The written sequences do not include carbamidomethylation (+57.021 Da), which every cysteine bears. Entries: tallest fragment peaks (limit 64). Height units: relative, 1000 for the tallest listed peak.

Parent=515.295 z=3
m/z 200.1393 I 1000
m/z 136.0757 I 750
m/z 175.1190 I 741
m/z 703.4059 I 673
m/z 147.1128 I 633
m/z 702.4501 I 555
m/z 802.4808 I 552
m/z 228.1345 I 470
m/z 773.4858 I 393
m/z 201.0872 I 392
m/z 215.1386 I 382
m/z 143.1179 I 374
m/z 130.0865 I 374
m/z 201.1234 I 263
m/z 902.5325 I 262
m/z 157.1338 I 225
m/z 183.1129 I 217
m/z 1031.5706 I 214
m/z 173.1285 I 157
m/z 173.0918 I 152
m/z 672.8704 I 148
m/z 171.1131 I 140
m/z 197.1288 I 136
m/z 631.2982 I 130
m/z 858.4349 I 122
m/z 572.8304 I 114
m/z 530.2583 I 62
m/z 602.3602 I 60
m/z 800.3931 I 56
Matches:
  AKAEIEEAGGKVTLK: near certain, 99%
Mods: none
Molecular formula: C67H118N18O23
Calculated monoisotopic mass: 1542.8617 Da
Stretches of unproven order: A1-K2, A3-E4, G9-L14
Peak annotations:
147.11: y1
702.45: y7
773.49: y8
902.53: y9
1031.57: y10
572.83: y11++
672.87: y13++
200.14: b2
130.09: y1-NH3
183.11: b2-NH3
173.09: int AE-CO
173.13: int VT-CO
197.13: int TL-H2O
201.09: int AE
201.12: int VT
215.14: int TL

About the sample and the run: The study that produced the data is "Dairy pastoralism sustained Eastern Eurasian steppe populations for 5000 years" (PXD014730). The sample: organism: Homo sapiens (ancient); material: dental calculus; extract: demineralized, SP3 protein extraction. The protease used was trypsin. MS used: Q Exactive.